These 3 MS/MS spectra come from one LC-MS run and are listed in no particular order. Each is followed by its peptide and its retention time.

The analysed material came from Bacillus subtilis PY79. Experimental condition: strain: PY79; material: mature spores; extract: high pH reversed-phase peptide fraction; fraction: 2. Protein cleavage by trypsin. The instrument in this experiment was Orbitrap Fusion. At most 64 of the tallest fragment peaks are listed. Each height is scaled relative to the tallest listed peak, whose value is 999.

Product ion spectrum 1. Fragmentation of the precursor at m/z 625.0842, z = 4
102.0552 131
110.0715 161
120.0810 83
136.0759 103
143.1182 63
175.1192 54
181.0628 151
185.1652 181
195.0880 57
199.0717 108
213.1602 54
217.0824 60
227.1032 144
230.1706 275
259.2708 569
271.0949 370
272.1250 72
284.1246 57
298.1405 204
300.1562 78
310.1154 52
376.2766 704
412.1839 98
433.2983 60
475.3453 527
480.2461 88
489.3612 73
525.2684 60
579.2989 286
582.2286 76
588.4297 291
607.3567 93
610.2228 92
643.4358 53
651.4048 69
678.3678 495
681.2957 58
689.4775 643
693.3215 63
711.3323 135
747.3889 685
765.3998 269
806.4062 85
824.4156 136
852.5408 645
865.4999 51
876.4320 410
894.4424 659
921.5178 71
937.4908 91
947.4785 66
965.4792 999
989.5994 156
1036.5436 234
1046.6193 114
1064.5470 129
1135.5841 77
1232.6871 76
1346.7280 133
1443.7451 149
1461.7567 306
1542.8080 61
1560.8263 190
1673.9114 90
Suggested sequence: GGPEAIEGILVDNADGHYTIVK[TMT6plex]
Confidence: 0.99
Fragment matches:
* 376.2766 = y1
* 852.5408 = y5
* 689.4775 = y4
* 475.3453 = y2
* 1461.7567 = y11
* 588.4297 = y3
* 230.1706 = whole tag
* 298.1405 = int PEA
* 1560.8263 = y12
* 110.0715 = imm. H
* 989.5994 = y6
* 1443.7451 = y11-H2O
* 824.4156 = b9
* 711.3323 = b8
* 1346.7280 = y10
* 102.0552 = imm. E
* 1046.6193 = y7
* 136.0759 = imm. Y
* 412.1839 = b5
* 1673.9114 = y13
* 806.4062 = b9-H2O
* 300.1562 = int IEG
* 1232.6871 = y9
* 693.3215 = b8-H2O
* 1542.8080 = y12-H2O
* 525.2684 = b6
* 284.1246 = int GPE
* 310.1154 = int DGH
Retention time: 80.4 min

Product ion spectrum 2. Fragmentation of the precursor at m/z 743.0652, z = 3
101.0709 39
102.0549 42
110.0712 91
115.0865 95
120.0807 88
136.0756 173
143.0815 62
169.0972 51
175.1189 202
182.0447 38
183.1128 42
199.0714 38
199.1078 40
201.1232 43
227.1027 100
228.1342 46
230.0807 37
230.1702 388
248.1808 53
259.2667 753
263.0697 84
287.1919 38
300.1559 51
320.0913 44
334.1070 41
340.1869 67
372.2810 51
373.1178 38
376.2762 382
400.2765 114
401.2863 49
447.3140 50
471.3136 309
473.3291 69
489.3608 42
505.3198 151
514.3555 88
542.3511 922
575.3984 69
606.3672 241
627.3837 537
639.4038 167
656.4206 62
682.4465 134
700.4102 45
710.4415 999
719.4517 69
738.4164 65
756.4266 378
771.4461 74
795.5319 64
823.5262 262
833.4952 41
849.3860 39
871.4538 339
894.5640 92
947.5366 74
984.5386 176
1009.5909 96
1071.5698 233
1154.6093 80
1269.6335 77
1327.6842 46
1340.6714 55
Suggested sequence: [TMT6plex]-GIAAPALADM[Oxidation]SLDEPEIIR
Confidence: 0.99
Fragment matches:
* 710.4415 = b6
* 542.3511 = b4
* 627.3837 = y5
* 230.1702 = whole tag
* 756.4266 = y6
* 871.4538 = y7
* 471.3136 = b3
* 823.5262 = b7
* 1071.5698 = y9
* 175.1189 = y1
* 984.5386 = y8
* 639.4038 = b5
* 682.4465 = a6
* 400.2765 = b2
* 227.1027 = int EP
* 1009.5909 = b9
* 115.0865 = int AA-CO
* 894.5640 = b8
* 514.3555 = a4
* 263.0697 = int DM[Oxidation]
* 1154.6093 = y10-CH4SO
* 1269.6335 = y11-CH4SO
* 340.1869 = int PEI
* 738.4164 = y6-H2O
* 795.5319 = a7
* 143.0815 = int AA
* 1340.6714 = y12-CH4SO
* 372.2810 = a2
* 300.1559 = int LAD
* 169.0972 = int AP
* 401.2863 = y3
* 201.1232 = int SL
* 102.0549 = imm. E
* 183.1128 = int SL-H2O
* 334.1070 = int ADM[Oxidation]
* 199.1078 = int EP-CO
* 287.1919 = b1
Retention time: 79.6 min

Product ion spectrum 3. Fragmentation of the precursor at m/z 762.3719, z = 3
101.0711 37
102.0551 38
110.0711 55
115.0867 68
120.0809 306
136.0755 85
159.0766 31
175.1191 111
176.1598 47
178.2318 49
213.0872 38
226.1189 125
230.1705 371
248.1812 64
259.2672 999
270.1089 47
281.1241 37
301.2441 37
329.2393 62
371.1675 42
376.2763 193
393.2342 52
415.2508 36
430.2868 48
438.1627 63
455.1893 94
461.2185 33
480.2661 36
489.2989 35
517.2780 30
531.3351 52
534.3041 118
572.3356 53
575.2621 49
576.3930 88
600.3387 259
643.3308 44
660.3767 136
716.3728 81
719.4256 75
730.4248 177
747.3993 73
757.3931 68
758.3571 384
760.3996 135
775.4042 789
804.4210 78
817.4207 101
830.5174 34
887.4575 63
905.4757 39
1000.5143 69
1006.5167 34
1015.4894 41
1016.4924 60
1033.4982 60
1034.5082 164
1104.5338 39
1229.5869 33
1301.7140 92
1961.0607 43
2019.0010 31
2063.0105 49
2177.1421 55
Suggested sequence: [TMT6plex]-GQGQFGTEFASETDAQQVR
Confidence: 0.99
Fragment matches:
* 230.1705 = whole tag
* 120.0809 = imm. F
* 600.3387 = b4
* 1034.5082 = b8
* 175.1191 = y1
* 817.4207 = y7
* 716.3728 = y6
* 804.4210 = b6
* 747.3993 = b5
* 887.4575 = b7-H2O
* 1016.4924 = b8-H2O
* 1033.4982 = y9
* 572.3356 = a4
* 1015.4894 = y9-H2O
* 905.4757 = b7
* 1104.5338 = y10
* 102.0551 = imm. E
* 101.0711 = imm. Q
* 415.2508 = b2
* 1006.5167 = a8
* 461.2185 = int QGQF
Retention time: 49.0 min